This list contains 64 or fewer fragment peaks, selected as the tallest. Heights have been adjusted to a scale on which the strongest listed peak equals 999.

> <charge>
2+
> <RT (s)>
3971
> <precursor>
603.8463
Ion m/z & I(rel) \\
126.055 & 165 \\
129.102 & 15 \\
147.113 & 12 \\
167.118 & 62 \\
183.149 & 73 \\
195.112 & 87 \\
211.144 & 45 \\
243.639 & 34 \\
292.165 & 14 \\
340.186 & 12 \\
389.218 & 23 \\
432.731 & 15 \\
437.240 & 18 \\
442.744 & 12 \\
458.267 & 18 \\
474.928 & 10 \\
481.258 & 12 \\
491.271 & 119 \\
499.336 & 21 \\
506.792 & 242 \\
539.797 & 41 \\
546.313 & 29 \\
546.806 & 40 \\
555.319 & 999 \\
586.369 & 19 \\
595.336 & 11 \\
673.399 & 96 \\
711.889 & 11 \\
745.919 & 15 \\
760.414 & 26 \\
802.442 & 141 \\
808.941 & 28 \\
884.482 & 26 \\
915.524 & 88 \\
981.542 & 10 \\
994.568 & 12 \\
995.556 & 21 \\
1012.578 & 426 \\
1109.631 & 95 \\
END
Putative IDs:
1. PPPLESSPRVK	99%
Mods: none | Matched intensity: 83% | Bond coverage: 9 of 10 | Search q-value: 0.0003 | Measured neutral mass: 1205.678 Da | Peptide ends: one end was not made by the enzyme | Residues whose order the peaks leave open: P8-R9
Fragment ions:
129.102 y(1)-H2O
147.113 y(1)
167.118 a(2)
183.149 internal-PL-CO
195.112 b(2)
211.144 internal-PL
292.165 b(3)
340.186 internal-PLE
437.240 internal-PPLE
458.267 y(8)++
481.258 b(9)++
499.336 y(4)
506.792 y(9)++
546.313 y(10)-H2O++
546.806 y(10)-NH3++
555.319 y(10)++
586.369 y(5)
595.336 prec-NH3++
673.399 y(6)
802.442 y(7)
915.524 y(8)
994.568 y(9)-H2O
995.556 y(9)-NH3
1012.578 y(9)
1109.631 y(10)

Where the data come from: Proteolytic enzyme: trypsin. Measured on Orbitrap Exploris 480 (HCD).